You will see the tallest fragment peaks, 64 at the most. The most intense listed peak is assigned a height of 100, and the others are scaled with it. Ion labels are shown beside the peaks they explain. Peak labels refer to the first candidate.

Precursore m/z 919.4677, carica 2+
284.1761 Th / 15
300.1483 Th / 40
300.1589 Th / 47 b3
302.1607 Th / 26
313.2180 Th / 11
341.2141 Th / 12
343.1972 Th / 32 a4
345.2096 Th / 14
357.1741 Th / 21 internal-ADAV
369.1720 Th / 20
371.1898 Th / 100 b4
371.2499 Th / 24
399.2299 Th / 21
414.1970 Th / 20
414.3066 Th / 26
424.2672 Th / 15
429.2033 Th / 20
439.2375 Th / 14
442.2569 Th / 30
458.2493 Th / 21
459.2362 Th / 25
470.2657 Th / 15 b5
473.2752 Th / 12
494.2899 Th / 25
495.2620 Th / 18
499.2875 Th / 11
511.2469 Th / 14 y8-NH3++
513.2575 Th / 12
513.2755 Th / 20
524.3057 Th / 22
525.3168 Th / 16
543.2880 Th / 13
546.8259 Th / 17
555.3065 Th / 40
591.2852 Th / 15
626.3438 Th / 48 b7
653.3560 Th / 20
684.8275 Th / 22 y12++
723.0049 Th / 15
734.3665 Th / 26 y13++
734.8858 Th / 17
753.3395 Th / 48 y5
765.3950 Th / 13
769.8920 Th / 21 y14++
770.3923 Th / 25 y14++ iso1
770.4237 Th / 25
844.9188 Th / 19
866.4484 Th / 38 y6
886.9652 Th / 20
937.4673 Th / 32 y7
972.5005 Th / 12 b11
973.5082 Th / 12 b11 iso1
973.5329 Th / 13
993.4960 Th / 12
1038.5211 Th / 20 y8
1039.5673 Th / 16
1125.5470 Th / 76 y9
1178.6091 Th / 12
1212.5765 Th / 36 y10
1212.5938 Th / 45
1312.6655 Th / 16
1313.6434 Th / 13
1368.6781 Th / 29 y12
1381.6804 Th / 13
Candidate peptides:
#1 IADAVGVSSTALYMHFR (confidence 0.99)
Chemical formula: C82H128N22O24S; Calculated mass: 1836.9193 Da; Error: +0.9 ppm; Matched intensity: 45%; Backbone bonds with an ion: 9 of 16; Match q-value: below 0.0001; Measured neutral mass: 1836.921 Da; Residues the ladder does not order: I1-D3, G6-V7, Y13-R17

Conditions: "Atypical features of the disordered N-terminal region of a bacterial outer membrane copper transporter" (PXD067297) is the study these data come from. The sample material stems from Caulobacter vibrioides NA1000. Sample details: strain: NA1000; medium: PYE. Digest: trypsin. Run on timsTOF Pro.